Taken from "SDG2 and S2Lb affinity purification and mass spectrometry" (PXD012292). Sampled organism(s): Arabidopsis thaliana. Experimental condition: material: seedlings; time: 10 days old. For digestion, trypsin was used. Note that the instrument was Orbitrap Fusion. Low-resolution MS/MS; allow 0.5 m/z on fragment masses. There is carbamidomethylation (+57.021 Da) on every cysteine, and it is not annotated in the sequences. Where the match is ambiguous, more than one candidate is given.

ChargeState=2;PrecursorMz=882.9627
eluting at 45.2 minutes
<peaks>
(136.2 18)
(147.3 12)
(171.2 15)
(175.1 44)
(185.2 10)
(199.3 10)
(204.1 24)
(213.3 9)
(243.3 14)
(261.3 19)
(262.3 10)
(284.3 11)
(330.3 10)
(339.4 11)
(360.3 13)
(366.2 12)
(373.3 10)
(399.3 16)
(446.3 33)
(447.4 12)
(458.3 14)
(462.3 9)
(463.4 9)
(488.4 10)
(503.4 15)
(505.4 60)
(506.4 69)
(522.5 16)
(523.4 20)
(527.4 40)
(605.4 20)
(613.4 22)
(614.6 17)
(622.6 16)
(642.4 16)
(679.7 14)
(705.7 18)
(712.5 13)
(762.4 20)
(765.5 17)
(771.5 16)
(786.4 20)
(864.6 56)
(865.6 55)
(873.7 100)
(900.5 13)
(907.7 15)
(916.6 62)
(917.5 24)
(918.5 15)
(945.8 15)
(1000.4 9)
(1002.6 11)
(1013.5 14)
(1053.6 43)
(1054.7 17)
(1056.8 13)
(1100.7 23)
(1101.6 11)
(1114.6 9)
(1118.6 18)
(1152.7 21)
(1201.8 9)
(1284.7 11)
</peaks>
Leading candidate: EIIEQVHPTLVSEDR [0.98]
Modifications: none | Formula: C76H125N21O27 | Calculated mass: 1763.9054 Da | Precursor mass error: +3.1 ppm | Matched intensity: 38% | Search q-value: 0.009 | Observed mass: 1763.911 Da | Residues the ladder does not order: E1-I2, E4-Q5, P8-L10, S12-D14
Annotation:
175.1,y1
243.3,b2
506.4,y4
527.4,y9(2+)
605.4,y5
613.4,b5
705.7,y12(2+)
712.5,b6
873.7,p-H2O(2+)
916.6,y8
917.5,y8 13C
1053.6,y9
1054.7,y9 13C
1152.7,y10